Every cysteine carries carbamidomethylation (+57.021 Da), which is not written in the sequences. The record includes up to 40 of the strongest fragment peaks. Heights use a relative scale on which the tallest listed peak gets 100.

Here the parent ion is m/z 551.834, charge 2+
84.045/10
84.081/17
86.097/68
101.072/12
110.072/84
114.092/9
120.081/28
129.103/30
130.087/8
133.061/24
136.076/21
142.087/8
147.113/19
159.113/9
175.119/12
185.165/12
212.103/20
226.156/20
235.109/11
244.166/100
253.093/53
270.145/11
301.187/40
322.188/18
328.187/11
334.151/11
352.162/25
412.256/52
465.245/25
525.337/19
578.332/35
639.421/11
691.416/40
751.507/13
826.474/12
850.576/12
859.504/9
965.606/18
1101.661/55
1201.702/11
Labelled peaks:
y1 +K	147.11
y2 +P	244.17
y4 +PA	412.26
y5 +L	525.34
y7 +LL	751.51
y8 +V	850.58
y9 +D	965.61
b2 +HD	253.09
b3 +V	352.16
b4 +L	465.25
b5 +L	578.33
b6 +L	691.42
b8 +PA	859.50
y1-H2O	129.10
y1-NH3	130.09
y2-H2O	226.16
b3-H2O	334.15
internal DVL	328.19
immonium K-NH3	84.08
immonium L/I	86.10
immonium H	110.07
Match: HDVLLLPAPK
Confidence in the match: 0.99
PTMs: none; Molecular formula: C52H87N13O13; Theoretical neutral mass: 1101.6546 Da; Share of listed intensity explained: 67%; Taxon: Sordaria macrospora

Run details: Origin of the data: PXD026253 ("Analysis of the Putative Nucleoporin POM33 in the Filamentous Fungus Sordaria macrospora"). The sample was prepared from Sordaria macrospora. The protease used was trypsin. MS used: Q Exactive HF. The peak lists were processed by MaxQuant, which moves fragments of known charge to their 1+ m/z.